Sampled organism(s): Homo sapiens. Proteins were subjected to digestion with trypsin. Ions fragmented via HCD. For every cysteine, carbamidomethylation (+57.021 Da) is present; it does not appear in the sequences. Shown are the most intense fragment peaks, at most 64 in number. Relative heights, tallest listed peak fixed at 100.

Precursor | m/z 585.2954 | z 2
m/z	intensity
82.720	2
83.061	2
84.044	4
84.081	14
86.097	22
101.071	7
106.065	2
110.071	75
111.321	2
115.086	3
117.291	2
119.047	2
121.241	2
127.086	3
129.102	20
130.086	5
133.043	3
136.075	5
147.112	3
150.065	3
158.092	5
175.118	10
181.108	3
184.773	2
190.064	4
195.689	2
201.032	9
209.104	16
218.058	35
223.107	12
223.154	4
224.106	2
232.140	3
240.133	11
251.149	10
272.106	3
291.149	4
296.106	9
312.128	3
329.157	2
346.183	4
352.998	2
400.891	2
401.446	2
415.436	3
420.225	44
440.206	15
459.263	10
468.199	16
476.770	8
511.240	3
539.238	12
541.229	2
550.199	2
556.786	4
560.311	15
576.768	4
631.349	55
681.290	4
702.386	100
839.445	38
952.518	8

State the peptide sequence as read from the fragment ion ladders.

Precursor m/z 585.2954 at 2+ works out to 1168.576 Da neutral mass.

From the C-terminus, the y series, with water plus one proton (19.018) as its origin:
y1 175.118: +156.100 = R
y2 232.140: +57.022 = G
y3 346.183: +114.043 = N
y4 459.263: +113.080 = L/I
y5 560.311: +101.048 = T
y6 631.349: +71.038 = A
y7 702.386: +71.037 = A
y8 839.445: +137.059 = H
y9 952.518: +113.073 = L/I
From the end of the y ladder to the whole peptide (MH+): 217.07 = a gap that could be C(+57.02) + G

b ions, from the N-terminus, starting at a proton (1.007):
b2 218.058: +217.051 = a gap that could be C(+57.02) + G
b4 468.199: +250.141 = a gap that could be H + L/I
b5 539.238: +71.039 = A

These singly charged ions give only part of the sequence: [217.051 Da]LHAATLNGR. L is written for L/I.

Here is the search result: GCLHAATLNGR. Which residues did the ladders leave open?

- GC[+57.0215]: calculated 217.052, observed 217.051
Calculated mass 1168.577 Da; observed 1168.576 Da.

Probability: 0.99
Marked peaks:
m/z 175.118: y1
m/z 232.140: y2
m/z 346.183: y3
m/z 459.263: y4
m/z 560.311: y5
m/z 631.349: y6
m/z 702.386: y7
m/z 839.445: y8
m/z 420.225: y8 2+
m/z 952.518: y9
m/z 476.770: y9 2+
m/z 556.786: y10 2+
m/z 218.058: b2
m/z 468.199: b4
m/z 539.238: b5
m/z 158.092: y1-NH3
m/z 329.157: y3-NH3
m/z 190.064: a2
m/z 440.206: a4
m/z 511.240: a5
m/z 181.108: int. HA-CO
m/z 209.104: int. HA
m/z 223.154: int. LH-CO
m/z 251.149: int. LH
m/z 86.097: Imm-L/I
m/z 110.071: Imm-H
m/z 133.043: Imm-C(cam)